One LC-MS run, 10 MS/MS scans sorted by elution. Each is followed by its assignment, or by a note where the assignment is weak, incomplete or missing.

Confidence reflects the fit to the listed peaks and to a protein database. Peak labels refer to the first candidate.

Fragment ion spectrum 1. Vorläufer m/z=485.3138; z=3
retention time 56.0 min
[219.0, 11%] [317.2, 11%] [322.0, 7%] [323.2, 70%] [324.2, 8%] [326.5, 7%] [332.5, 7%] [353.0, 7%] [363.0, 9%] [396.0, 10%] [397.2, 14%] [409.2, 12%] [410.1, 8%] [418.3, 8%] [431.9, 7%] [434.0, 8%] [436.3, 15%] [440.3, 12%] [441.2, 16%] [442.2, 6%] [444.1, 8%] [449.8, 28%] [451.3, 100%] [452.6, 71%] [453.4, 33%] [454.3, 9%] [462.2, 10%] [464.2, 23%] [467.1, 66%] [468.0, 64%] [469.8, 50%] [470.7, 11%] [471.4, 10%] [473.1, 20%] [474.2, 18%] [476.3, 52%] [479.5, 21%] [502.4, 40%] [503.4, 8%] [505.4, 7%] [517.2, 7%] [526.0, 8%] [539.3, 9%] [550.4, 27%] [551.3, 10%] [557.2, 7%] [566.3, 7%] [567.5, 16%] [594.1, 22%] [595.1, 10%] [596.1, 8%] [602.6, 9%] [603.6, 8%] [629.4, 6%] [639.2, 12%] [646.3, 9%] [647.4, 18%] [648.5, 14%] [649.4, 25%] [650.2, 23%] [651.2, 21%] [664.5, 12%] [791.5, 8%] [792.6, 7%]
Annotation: {"451.3": "y1 +K[TMTpro]", "550.4": "y2 +V", "332.5": "y3^2 +L", "397.2": "y4^2 +E", "791.5": "b4", "479.5": "precursor-H2O^3", "551.3": "y2 isotope"}
Call: [TMTpro]-FPLELVK[TMTpro]
Match probability: 90%
Modifications: a TMTpro tag on the N-terminus and a TMTpro tag on K7
Formula: C58[13C]14H118N10[15N]4O16
Intensity explained: 15%
Order taken from the database: F1-L3

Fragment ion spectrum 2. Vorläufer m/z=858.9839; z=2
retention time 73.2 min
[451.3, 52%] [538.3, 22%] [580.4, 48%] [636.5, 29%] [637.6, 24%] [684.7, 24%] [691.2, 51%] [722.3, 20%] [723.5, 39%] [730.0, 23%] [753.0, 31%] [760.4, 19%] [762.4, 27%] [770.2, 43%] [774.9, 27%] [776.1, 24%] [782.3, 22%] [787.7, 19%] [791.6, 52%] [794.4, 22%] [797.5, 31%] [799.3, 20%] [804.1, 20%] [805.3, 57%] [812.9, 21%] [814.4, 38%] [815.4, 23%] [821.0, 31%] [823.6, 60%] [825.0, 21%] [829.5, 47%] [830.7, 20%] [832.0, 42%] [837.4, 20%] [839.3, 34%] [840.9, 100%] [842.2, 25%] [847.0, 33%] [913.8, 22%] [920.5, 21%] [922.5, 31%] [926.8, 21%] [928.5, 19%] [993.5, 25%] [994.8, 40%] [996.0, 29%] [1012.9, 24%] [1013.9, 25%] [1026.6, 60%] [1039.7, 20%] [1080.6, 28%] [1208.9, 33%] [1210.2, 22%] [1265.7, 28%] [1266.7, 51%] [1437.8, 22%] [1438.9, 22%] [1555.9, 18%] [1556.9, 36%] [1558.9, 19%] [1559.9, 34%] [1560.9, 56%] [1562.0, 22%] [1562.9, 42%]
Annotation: {"451.3": "y1 +K[TMTpro]", "538.3": "y2 +S", "797.5": "y4 +C[Carbamidomethyl]V", "926.8": "y5 +E", "1039.7": "y6 +L", "791.6": "b4", "920.5": "b5 +E", "1080.6": "b6 +C[Carbamidomethyl]", "1266.7": "b8 +VS"}
Call: [TMTpro]-MELLEC[Carbamidomethyl]VSK[TMTpro]
Match probability: 90%
Modifications: a TMTpro tag on the N-terminus, carbamidomethylation on C6 and a TMTpro tag on K9
Formula: C62[13C]14H131N13[15N]4O22S2
Intensity explained: 15%
Order taken from the database: M1-L3

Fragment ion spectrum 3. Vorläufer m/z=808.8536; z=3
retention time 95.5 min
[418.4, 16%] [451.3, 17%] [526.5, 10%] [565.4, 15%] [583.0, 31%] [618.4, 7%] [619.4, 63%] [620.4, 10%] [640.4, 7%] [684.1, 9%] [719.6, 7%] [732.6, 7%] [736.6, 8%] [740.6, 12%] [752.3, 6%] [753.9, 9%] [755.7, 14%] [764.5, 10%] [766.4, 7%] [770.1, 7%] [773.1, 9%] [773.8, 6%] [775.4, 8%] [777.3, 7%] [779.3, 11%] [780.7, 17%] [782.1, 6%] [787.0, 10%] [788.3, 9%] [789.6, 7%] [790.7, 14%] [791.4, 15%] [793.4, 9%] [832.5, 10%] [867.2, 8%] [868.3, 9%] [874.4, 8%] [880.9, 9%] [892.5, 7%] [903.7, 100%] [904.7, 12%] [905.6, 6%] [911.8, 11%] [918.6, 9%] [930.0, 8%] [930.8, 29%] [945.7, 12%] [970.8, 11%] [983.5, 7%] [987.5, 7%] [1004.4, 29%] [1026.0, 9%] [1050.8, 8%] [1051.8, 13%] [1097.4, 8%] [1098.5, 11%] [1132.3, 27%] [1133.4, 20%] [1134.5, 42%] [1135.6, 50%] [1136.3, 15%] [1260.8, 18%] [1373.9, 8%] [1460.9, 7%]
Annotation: {"451.3": "y1 +K[TMTpro]", "619.4": "y3 +PA", "1051.8": "y4 +K[TMTpro]", "526.5": "y4^2", "583.0": "y5^2 +I", "640.4": "y6^2 +D", "684.1": "y7^2 +S", "740.6": "y8^2 +L", "930.8": "y12^2", "1004.4": "y13^2 +F", "418.4": "b1 +[TMTpro]-I", "565.4": "b2 +F", "719.6": "b4 +PG", "832.5": "b5 +L", "945.7": "b6 +I", "1260.8": "b9 +LSD", "1373.9": "b10 +I", "903.7": "b11^2 +K[TMTpro]", "620.4": "y3 isotope"}
Call: [TMTpro]-IFPGLILSDIK[TMTpro]PAK[TMTpro]
Match probability: 99%
Modifications: a TMTpro tag on the N-terminus, a TMTpro tag on K11 and a TMTpro tag on K14
Formula: C97[13C]21H197N19[15N]6O27
Intensity explained: 45%
Order taken from the database: P3-G4, P12-A13

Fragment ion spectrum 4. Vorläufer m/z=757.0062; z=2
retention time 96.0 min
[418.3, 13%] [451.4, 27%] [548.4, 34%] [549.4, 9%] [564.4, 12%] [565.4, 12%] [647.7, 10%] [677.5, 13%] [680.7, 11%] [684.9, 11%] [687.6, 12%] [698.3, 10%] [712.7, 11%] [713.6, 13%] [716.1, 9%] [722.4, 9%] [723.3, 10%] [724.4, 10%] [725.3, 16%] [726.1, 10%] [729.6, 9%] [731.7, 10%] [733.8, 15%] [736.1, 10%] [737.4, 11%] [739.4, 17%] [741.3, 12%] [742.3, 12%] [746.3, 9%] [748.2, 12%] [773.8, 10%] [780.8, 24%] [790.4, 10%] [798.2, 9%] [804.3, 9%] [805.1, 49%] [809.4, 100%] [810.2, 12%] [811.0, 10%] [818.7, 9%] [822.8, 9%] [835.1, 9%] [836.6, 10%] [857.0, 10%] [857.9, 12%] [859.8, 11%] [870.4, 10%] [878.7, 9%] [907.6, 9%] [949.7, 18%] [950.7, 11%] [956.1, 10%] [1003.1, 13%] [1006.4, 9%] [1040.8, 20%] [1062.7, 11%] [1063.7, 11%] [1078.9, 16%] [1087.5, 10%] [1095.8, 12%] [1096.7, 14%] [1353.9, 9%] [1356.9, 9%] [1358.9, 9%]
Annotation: {"451.4": "y1 +K[TMTpro]", "564.4": "y2 +I", "677.5": "y3 +L", "790.4": "y4 +L", "1095.8": "y7 +FAS", "548.4": "y7^2", "418.3": "b1 +[TMTpro]-L", "565.4": "b2 +F", "836.6": "b5 +ASL", "949.7": "b6 +L", "1062.7": "b7 +I", "748.2": "precursor-H2O^2", "950.7": "b6 isotope"}
Call: [TMTpro]-LFASLLIK[TMTpro]
Match probability: 50%
Could also be: [TMTpro]-LFASIILK[TMTpro] [50%]

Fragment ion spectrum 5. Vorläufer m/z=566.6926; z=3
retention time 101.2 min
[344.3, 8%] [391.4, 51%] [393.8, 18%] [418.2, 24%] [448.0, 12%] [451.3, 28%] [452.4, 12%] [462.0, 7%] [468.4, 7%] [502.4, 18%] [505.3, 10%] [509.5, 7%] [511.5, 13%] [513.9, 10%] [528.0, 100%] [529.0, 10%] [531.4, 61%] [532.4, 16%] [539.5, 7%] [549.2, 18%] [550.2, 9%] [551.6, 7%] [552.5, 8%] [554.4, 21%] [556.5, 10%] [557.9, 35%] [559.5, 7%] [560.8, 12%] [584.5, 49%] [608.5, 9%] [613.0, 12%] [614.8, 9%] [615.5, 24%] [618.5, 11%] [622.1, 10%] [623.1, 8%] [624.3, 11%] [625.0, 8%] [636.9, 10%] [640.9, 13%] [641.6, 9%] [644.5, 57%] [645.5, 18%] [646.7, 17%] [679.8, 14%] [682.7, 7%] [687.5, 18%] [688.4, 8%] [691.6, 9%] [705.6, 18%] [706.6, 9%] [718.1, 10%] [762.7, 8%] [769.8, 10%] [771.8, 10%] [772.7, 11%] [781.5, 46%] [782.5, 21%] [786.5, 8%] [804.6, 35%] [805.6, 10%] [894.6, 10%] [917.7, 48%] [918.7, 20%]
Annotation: {"418.2": "y4", "531.4": "y5 +I", "644.5": "y6 +L", "781.5": "y7 +H", "391.4": "y7^2", "894.6": "y8 +I", "448.0": "y8^2", "505.3": "b2 +[TMTpro]-SL", "618.5": "b3 +I", "804.6": "b5 +SV", "917.7": "b6 +I", "528.0": "b7^2 +H", "584.5": "b8^2 +L", "691.6": "b10^2 +IT", "762.7": "b12^2 +AA", "687.5": "b4-H2O", "786.5": "b5-H2O", "682.7": "b10-H2O^2", "532.4": "y5 isotope", "645.5": "y6 isotope", "688.4": "b4-H2O isotope", "782.5": "y7 isotope", "805.6": "b5 isotope", "918.7": "b6 isotope"}
Call: [TMTpro]-SLISVIHLITAAR
Match probability: 99%
Modifications: a TMTpro tag on the N-terminus
Formula: C71[13C]7H137N19[15N]2O20
Intensity explained: 57%
Order taken from the database: S1-L2, S4-V5

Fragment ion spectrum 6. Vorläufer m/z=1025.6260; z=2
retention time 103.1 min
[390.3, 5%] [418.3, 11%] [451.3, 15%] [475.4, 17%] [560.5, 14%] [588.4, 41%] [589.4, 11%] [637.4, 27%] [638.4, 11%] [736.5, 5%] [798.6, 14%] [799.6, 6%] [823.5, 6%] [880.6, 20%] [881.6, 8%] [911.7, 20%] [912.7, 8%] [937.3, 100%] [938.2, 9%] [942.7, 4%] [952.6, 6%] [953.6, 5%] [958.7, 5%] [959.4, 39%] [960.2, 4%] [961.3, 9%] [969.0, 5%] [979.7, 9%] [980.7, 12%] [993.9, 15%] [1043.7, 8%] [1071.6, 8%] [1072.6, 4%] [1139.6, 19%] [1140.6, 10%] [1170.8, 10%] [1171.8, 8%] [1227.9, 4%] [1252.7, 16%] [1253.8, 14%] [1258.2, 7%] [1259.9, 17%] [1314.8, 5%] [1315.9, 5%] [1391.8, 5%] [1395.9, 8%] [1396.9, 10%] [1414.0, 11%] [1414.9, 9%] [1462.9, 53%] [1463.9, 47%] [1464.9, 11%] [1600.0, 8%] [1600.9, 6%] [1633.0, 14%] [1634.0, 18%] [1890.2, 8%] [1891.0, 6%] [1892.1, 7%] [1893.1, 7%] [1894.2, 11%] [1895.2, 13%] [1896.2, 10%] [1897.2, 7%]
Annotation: {"451.3": "y1 +K[TMTpro]", "637.4": "y2 +W", "736.5": "y3 +V", "823.5": "y4 +S", "880.6": "y5 +G", "979.7": "y6 +V", "1139.6": "y7 +C[Carbamidomethyl]", "1252.7": "y8 +L", "1462.9": "y10 +PI", "1633.0": "y12 +GL", "418.3": "b1 +[TMTpro]-I", "475.4": "b2 +G", "588.4": "b3 +L", "798.6": "b5 +PI", "911.7": "b6 +L", "1071.6": "b7 +C[Carbamidomethyl]", "1170.8": "b8 +V", "1227.9": "b9 +G", "1314.8": "b10 +S", "1414.0": "b11 +V", "1600.0": "b12 +W", "1395.9": "b11-H2O", "390.3": "a1", "560.5": "a3", "1043.7": "a7", "589.4": "b3 isotope", "638.4": "y2 isotope", "799.6": "b5 isotope", "881.6": "y5 isotope", "912.7": "b6 isotope", "1072.6": "b7 isotope", "1140.6": "y7 isotope", "1171.8": "b8 isotope", "1253.8": "y8 isotope", "1315.9": "b10 isotope", "1414.9": "b11 isotope", "1463.9": "y10 isotope", "1600.9": "b12 isotope", "1634.0": "y12 isotope"}
Call: [TMTpro]-IGLPILC[Carbamidomethyl]VGSVWK[TMTpro]
Match probability: 99%
Modifications: a TMTpro tag on the N-terminus, carbamidomethylation on C7 and a TMTpro tag on K13
Formula: C84[13C]14H162N18[15N]4O22S
Intensity explained: 61%
Order taken from the database: P4-I5

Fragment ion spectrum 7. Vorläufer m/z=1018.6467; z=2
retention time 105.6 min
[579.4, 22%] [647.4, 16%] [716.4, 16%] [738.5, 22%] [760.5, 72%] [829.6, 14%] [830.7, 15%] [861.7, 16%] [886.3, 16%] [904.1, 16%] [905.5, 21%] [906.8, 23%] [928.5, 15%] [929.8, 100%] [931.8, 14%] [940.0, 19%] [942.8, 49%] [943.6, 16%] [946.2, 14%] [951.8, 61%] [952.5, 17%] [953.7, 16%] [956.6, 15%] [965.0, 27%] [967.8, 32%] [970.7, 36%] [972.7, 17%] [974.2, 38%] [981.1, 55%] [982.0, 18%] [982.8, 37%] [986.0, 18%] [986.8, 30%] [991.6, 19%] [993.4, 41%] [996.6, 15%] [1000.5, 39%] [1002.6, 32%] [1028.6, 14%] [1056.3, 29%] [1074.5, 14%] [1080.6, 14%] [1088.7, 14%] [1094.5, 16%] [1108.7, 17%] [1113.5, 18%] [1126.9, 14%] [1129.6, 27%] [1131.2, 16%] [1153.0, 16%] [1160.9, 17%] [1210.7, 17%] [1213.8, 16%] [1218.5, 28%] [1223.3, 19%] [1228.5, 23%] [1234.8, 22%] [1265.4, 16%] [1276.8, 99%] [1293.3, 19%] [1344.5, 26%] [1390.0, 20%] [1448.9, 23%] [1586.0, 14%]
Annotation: {"579.4": "y2 +QK[TMTpro]", "967.8": "y5 +QFL", "1080.6": "y6 +I", "1276.8": "y8 +PV", "1390.0": "y9 +L", "647.4": "b4", "760.5": "b5 +L", "956.6": "b7 +PV", "1586.0": "b12", "829.6": "a6"}
Call: [TMTpro]-AGTLLPVIQFLQK[TMTpro]
Match probability: 95%
Modifications: a TMTpro tag on the N-terminus and a TMTpro tag on K13
Formula: C84[13C]14H164N18[15N]4O23
Intensity explained: 20%
Order taken from the database: A1-L4, P6-V7, Q9-L11

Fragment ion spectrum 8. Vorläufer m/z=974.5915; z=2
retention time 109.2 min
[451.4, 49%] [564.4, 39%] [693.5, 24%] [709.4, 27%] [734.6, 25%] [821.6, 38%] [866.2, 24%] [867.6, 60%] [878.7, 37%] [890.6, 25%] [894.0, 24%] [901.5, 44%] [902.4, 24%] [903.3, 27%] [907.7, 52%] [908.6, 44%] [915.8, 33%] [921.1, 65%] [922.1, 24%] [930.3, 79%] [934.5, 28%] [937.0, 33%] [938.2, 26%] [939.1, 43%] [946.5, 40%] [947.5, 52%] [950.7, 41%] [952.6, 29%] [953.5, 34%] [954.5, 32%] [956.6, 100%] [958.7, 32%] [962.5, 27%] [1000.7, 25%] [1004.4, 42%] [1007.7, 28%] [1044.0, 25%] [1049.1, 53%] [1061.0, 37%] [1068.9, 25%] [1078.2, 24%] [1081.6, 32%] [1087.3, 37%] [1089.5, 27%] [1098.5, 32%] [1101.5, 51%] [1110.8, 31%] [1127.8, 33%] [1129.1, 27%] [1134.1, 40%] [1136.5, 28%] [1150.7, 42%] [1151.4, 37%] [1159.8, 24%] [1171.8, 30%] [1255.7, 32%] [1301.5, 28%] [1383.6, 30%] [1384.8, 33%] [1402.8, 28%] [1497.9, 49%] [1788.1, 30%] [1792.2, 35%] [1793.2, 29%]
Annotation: {"451.4": "y1 +K[TMTpro]", "564.4": "y2 +L", "734.6": "y4 +GI", "821.6": "y5 +S", "1081.6": "y7 +LF", "1255.7": "y9 +SS", "1402.8": "y10 +F", "693.5": "b3 +[TMTpro]-QLF", "867.6": "b5 +SS", "1127.8": "b7 +LF", "1384.8": "b10 +SGI", "1497.9": "b11 +L", "952.6": "a6"}
Call: [TMTpro]-QLFSSLFSGILK[TMTpro]
Match probability: 99%
Modifications: a TMTpro tag on the N-terminus and a TMTpro tag on K12
Formula: C80[13C]14H152N16[15N]4O23
Intensity explained: 20%
Order taken from the database: Q1-L2, L6-F7, G9-I10

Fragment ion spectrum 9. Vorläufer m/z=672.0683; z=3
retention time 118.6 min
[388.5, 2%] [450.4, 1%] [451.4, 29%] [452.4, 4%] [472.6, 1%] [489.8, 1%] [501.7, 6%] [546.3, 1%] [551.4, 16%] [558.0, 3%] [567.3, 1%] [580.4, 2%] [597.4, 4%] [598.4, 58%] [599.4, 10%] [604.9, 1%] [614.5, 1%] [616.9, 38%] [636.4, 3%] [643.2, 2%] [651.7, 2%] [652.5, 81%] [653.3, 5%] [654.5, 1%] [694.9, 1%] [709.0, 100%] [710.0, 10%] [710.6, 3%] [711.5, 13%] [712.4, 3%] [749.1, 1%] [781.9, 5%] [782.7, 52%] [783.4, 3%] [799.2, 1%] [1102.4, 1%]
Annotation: {"451.4": "y1 +K[TMTpro]", "598.4": "y2 +F", "711.5": "y3 +I", "501.7": "b6^2", "551.4": "b7^2 +V", "616.9": "b8^2 +M", "652.5": "b9^2 +A", "709.0": "b10^2 +I", "580.4": "y2-H2O", "782.7": "y4 or b11^2", "452.4": "y1 isotope", "599.4": "y2 isotope", "712.4": "y3 isotope"}
Call: [TMTpro]-NEVLEIVMAIFK[TMTpro]
Match probability: 90%
Modifications: a TMTpro tag on the N-terminus and a TMTpro tag on K12
Formula: C81[13C]14H158N16[15N]4O24S
Intensity explained: 88%
Order taken from the database: N1-I6

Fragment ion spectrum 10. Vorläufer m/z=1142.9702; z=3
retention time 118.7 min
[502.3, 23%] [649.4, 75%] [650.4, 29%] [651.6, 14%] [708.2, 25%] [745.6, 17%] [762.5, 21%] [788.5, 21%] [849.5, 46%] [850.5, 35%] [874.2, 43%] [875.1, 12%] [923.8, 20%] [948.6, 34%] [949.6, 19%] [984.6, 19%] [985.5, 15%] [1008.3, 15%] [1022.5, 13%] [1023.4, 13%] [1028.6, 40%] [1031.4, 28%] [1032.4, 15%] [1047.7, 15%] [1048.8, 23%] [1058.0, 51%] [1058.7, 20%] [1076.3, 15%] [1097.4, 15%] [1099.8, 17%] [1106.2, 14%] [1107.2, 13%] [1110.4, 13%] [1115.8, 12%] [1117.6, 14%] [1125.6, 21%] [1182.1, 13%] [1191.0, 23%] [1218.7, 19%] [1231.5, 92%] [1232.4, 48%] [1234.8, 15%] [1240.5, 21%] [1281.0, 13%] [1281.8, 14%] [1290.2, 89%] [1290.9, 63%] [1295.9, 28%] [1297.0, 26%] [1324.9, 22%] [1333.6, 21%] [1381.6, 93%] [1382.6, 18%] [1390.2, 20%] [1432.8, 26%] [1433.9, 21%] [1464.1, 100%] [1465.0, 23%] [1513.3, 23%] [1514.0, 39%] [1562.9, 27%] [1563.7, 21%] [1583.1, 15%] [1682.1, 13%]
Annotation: {"502.3": "y4", "649.4": "y5 +F", "762.5": "y6 +L", "849.5": "y7 +S", "948.6": "y8 +V", "1047.7": "y9 +V", "1295.9": "y11 +FT", "788.5": "b5", "984.6": "b7 +PV", "1218.7": "b9 +YA", "1432.8": "b11 +TI", "874.2": "b15^2", "923.8": "b16^2 +V", "1031.4": "b18^2 +NT", "1191.0": "b21^2 +AFT", "1240.5": "b22^2 +V", "1290.2": "b23^2 +V", "1231.5": "b22-H2O^2", "1281.0": "b23-H2O^2", "650.4": "y5 isotope", "949.6": "y8 isotope", "985.5": "b7 isotope", "1297.0": "y11 isotope", "1433.9": "b11 isotope"}
Call: [TMTpro]-AGVQQPVYATIGSGIVNTAFTVVSLFVVER
Match probability: 90%
Modifications: a TMTpro tag on the N-terminus
Formula: C151[13C]7H253N37[15N]2O45
Intensity explained: 43%
Order taken from the database: A1-Q5, P6-V7, Y8-A9, T10-I11, G12-I15, N17-T18, F20-T21, V27-R30

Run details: The sample was sourced from Homo sapiens. Cleavage enzyme: trypsin. Instrument and fragmentation method: Orbitrap Eclipse, CID. MS2 resolution: low (0.5 m/z tolerance).